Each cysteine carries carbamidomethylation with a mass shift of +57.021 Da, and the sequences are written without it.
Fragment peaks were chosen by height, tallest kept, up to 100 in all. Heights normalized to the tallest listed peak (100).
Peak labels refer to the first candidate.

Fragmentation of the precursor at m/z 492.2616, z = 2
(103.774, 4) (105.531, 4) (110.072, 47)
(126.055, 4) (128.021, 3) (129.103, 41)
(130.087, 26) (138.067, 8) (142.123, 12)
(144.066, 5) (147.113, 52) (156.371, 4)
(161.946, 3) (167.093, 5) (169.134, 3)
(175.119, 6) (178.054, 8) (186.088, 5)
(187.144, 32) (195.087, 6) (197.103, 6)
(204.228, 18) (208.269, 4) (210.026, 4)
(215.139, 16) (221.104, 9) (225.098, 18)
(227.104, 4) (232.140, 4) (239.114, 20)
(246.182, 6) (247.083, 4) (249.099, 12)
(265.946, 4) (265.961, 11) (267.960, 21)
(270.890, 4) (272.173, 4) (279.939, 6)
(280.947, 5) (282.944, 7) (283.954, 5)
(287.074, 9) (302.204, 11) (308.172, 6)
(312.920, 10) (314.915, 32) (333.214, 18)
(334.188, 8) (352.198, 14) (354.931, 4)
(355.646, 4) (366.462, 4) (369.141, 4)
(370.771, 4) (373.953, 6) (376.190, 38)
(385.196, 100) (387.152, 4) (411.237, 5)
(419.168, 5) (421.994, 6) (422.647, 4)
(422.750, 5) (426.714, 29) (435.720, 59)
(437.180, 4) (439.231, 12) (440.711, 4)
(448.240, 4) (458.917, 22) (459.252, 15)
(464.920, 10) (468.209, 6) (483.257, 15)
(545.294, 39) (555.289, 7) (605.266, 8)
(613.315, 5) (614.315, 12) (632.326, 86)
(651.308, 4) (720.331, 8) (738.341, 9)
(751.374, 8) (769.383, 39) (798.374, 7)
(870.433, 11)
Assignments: 147.113 (y1 +K), 246.182 (y2 +V), 333.214 (y3 +S), 448.240 (y4 +D), 545.294 (y5 +P), 632.326 (y6 +S), 769.383 (y7 +H), 385.196 (y7++), 870.433 (y8 +T), 435.720 (y8++), 215.139 (b2 +IT), 352.198 (b3 +H), 439.231 (b4 +S), 651.308 (b6 +PD), 738.341 (b7 +S), 129.103 (y1-H2O), 130.087 (y1-NH3), 614.315 (y6-H2O), 751.374 (y7-H2O), 376.190 (y7-H2O++), 426.714 (y8-H2O++), 334.188 (b3-H2O), 720.331 (b7-H2O), 187.144 (a2), 411.237 (a4), 483.257 (p-H2O++), 197.103 (internal HS-CO), 221.104 (internal TH-H2O), 225.098 (internal HS), 239.114 (internal TH), 387.152 (internal SPDS), 437.180 (internal HSPD), 110.072 (imm H)
First choice: ITHSPDSVK
How sure: 99%
Modifications: none
Matched intensity: 67%
Bonds covered: 8 of 8
From protein: Probable JmjC domain-containing histone demethylation protein 2C (JMJD1C, Q15652)
Residues: 649-657
Organism: Homo sapiens

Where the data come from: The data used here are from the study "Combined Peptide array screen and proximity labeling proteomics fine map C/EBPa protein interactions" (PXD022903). Biological source: Homo sapiens. The protein sample was treated with trypsin for digestion. Peptides were fragmented with HCD.